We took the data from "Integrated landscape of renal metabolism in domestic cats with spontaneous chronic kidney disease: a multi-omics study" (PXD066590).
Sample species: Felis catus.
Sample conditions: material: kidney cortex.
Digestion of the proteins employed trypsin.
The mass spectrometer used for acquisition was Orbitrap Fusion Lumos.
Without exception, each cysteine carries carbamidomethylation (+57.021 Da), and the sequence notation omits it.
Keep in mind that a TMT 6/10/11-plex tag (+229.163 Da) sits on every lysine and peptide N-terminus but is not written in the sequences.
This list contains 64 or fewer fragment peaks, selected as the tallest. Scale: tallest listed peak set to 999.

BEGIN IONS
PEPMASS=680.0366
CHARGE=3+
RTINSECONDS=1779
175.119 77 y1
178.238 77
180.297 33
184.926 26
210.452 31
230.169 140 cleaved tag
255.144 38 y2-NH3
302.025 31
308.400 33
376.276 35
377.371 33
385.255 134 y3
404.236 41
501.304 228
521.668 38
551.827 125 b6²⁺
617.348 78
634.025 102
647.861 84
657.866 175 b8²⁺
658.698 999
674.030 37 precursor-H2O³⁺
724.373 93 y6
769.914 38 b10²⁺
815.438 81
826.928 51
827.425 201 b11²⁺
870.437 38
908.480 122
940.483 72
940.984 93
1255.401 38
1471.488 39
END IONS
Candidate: SGLEEKPDSHDIPR
Confidence: 0.90
Chemical formula: C82[13C]8H146N22[15N]2O29; Monoisotopic mass: 2037.0897 Da; Share of listed intensity explained: 31%